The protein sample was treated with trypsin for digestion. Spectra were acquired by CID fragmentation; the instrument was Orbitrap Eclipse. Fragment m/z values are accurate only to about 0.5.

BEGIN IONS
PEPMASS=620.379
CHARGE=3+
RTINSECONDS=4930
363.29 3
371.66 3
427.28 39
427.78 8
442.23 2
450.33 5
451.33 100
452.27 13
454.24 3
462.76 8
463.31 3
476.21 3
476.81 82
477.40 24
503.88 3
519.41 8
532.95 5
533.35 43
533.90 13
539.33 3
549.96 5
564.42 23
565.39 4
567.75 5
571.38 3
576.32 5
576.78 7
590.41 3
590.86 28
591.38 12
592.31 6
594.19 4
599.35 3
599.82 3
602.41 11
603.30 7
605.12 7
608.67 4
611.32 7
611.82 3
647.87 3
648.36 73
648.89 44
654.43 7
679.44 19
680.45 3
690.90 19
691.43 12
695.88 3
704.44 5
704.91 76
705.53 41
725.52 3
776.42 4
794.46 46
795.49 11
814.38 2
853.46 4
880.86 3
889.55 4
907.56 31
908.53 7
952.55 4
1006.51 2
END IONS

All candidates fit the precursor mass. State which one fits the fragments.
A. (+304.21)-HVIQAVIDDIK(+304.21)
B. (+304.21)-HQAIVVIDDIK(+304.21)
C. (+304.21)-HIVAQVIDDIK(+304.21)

Answer C: (+304.21)-HIVAQVIDDIK(+304.21). Matches (b and y ions) = 20 for A, 17 for B and 22 for C.

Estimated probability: 99%
Peak annotations: y1 451.33 | y2 564.42 | y3 679.44 | y4 794.46 | y5 907.56 | y5^2 454.24 | y6^2 503.88 | b1 442.23 | b3 654.43 | b4 725.52 | b5 853.46 | b5^2 427.28 | b6 952.55 | b6^2 476.81 | b7^2 533.35 | b8^2 590.86 | b9^2 648.36 | b10^2 704.91 | y4-H2O 776.42 | y1 M+1 452.27 | y2 M+1 565.39 | y3 M+1 680.45 | y4 M+1 795.49 | y5 M+1 908.53